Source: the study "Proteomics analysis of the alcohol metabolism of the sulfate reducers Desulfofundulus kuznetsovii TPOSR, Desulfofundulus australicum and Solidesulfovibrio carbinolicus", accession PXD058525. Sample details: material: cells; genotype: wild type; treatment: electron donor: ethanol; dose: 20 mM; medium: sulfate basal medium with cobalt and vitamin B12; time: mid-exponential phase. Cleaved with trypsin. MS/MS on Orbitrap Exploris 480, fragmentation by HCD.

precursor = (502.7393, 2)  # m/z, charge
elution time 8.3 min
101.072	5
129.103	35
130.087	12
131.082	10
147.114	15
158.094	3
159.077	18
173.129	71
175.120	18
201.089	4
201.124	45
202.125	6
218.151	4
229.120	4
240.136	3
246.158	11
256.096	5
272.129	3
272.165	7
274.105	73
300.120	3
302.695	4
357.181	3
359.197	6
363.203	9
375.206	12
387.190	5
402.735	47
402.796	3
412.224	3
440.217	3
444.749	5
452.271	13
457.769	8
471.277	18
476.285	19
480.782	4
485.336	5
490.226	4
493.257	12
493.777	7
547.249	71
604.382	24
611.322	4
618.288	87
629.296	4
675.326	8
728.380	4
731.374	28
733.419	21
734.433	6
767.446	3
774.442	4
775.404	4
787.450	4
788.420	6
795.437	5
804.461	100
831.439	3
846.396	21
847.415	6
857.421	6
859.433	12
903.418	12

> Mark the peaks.
618.288 y6, 274.105 b3, 547.249 y5, 731.374 y7, 846.396 y8, 175.120 y1, 159.077 b2, 375.206 y3, 903.418 y9, 246.158 y2, 131.082 a2, 359.197 a4, 256.096 b3-18, 387.190 b4, 490.226 y4, 158.094 y1-17, 440.217 b5-18, 357.181 y7-18^2

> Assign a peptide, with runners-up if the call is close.
TGDLAGDEAR
Confidence: confident
Likely co-fragmented peptide: TVAEKLTSR (2+), giving 201.124 b2, 272.165 b3, 363.203 y3, 476.285 y4, 604.382 y5, 733.419 y6, 804.461 y7